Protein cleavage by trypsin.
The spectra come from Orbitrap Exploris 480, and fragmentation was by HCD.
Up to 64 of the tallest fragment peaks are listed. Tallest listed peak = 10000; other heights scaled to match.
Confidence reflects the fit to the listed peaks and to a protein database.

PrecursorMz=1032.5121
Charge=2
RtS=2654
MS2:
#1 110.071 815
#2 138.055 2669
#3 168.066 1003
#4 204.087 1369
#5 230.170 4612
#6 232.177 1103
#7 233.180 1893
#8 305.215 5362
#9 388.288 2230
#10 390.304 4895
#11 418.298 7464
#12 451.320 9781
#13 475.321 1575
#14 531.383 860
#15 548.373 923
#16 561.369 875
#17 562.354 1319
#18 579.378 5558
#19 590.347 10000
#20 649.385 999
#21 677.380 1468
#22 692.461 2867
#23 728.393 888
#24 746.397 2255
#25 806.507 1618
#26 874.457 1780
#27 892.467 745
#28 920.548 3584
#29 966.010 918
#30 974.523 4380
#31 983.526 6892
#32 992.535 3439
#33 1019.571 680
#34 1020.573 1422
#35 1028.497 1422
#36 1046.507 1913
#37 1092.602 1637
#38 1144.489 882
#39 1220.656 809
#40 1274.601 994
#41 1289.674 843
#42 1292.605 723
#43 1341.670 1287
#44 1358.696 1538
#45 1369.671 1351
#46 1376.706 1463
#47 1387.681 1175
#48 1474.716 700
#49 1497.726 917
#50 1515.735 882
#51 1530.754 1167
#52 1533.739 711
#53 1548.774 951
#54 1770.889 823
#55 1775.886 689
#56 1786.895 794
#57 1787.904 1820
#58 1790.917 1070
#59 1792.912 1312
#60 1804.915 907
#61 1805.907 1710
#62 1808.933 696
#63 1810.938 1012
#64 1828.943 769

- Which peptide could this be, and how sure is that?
  - [TMTpro]-IGDSS[Phospho]QGDNNLQK[TMTpro] | 99%

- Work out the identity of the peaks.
  305.215 -> tag ion | 390.304 -> a1 | 418.298 -> b1 | 451.320 -> y1 | 475.321 -> b2 | 561.369 -> y2-H2O | 562.354 -> a3 | 579.378 -> y2 | 590.347 -> b3 | 649.385 -> a4 | 677.380 -> b4 | 692.461 -> y3 | 746.397 -> b5-H3PO4 | 806.507 -> y4 | 874.457 -> b6-H3PO4 | 920.548 -> y5 | 983.526 -> parent-H3PO4++ | 1046.507 -> b8-H3PO4 | 1092.602 -> y7 | 1144.489 -> b8 | 1220.656 -> y8 | 1274.601 -> b10-H3PO4 | 1289.674 -> y9-H3PO4 | 1376.706 -> y10-H3PO4 | 1515.735 -> b12-H3PO4

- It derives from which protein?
  Ubiquitin-protein ligase E3A (UBE3A, Q05086), residues 214 to 226.

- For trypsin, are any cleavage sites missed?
  No.